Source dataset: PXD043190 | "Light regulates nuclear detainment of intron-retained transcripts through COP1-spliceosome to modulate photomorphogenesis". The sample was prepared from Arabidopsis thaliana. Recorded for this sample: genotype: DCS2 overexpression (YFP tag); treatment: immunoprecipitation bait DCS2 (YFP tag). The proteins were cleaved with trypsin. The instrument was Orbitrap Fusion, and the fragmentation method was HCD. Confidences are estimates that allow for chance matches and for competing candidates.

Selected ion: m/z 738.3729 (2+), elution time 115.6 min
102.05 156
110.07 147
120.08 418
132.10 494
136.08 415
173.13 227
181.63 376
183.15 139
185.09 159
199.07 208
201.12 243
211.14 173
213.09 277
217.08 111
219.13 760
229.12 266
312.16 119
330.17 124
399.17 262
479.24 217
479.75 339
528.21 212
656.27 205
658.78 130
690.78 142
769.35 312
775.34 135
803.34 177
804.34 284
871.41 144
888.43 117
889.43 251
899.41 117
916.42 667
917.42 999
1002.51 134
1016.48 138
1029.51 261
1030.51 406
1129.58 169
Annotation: y_1 +L at 132.10, y_2 +S at 219.13, b_2 +IP at 211.14, b_6 at 769.35, b_7 +F at 916.42, b_8 +L at 1029.51, y_2-H2O at 201.12, y_3-H2O at 330.17, a_2 at 183.15, a_7 at 888.43, internal PWD at 399.17, internal PWDE at 528.21, internal PWDEQ at 656.27, internal PWDEQF at 803.34, immonium E at 102.05, immonium F at 120.08
Peptide: IPWDEQFLVESL
Probability correct: 99%
PTMs: none
Calculated monoisotopic mass: 1474.7344 Da
Bonds covered: 6 of 11
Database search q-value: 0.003
Neutral mass: 1474.731 Da